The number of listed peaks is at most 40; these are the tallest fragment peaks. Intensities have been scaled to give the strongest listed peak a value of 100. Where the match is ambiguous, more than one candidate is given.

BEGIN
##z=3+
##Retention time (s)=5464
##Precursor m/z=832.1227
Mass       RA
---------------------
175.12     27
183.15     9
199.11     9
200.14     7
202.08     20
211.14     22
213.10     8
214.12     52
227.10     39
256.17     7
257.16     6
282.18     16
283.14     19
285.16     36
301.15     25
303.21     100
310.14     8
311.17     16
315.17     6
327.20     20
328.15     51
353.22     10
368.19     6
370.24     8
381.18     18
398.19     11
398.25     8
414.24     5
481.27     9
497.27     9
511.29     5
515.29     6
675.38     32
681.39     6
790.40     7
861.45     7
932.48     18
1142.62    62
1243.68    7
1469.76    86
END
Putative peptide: VSNLTIAAAALPETPIAADSGLDKR, high, 99%
Mods: none | Calculated monoisotopic mass: 2493.3439 Da | Error: +1.0 ppm | Share of listed intensity explained: 88% | Bonds covered: 12 of 24 | Precursor neutral mass: 2493.346 Da
Peak labels: 175.12 -> y1, 183.15 -> int LP-CO, 199.11 -> int TP, 202.08 -> int SN, 211.14 -> int LP, 214.12 -> int AAA, 227.10 -> int PE, 256.17 -> int IAA, 257.16 -> y4-H2O²⁺, 282.18 -> int ALP, 283.14 -> b3-H2O, 285.16 -> int AAAA, 301.15 -> b3, 303.21 -> y2, 310.14 -> int PET-H2O, 315.17 -> int SNL, 327.20 -> int IAAA, 328.15 -> int PET, 353.22 -> int AALP, 414.24 -> b4, 497.27 -> b5-H2O, 515.29 -> b5, 675.38 -> y6, 681.39 -> b7-H2O, 790.40 -> y7, 861.45 -> y8, 932.48 -> y9, 1142.62 -> y11, 1243.68 -> y12, 1469.76 -> y14

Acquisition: This one is from Microbacterium sp. LEw-1055. Shotgun proteomics of the bacterium Microbacterium lemovicicum Viu22 exposed to 10 µM uranyl nitrate versus an untreated control, sampled at 30 min, 4 h and 24 h. Proteins were identified against a database derived from the strain's complete genome. Sample conditions: strain: Viu22. The protein sample was treated with trypsin for digestion. Note that the instrument was Q Exactive HF.